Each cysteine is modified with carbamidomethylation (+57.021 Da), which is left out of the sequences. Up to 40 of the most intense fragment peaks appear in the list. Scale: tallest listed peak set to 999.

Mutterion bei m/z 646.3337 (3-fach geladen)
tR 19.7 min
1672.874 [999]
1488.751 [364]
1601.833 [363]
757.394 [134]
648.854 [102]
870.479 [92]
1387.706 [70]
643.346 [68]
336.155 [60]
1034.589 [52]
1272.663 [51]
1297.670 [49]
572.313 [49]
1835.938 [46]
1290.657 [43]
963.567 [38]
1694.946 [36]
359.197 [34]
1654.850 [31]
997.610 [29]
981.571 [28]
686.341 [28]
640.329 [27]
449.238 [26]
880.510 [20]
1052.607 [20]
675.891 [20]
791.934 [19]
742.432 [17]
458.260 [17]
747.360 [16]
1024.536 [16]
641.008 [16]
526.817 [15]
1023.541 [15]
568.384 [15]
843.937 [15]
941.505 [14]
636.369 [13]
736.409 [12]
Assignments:
- y7, 742.43
- y9, 997.61
- y11, 1272.66
- y12, 1387.71
- y13, 1488.75
- y14, 1601.83
- y15, 1672.87
- y16, 1835.94
- b3, 336.16
- b4, 449.24
- y15-H2O, 1654.85
- prec-H2O+++, 640.33
Shortlist:
1. TYALTDCDVRPVITNAK (0.99)
Monoisotopic mass: 1935.9724 Da; Precursor mass error: +3.5 ppm; Intensity explained: 68%; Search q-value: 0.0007; Source protein: glucan endo-1,3-beta-D-glucosidase (P43SY_010081, A0AAD5LQH1); Neutral mass: 1935.979 Da

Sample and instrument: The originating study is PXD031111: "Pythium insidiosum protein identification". Source organism: Pythium sp. PV So7. Proteins were proteolysed with trypsin. MS used: Bruker Daltonics micrOTOF series.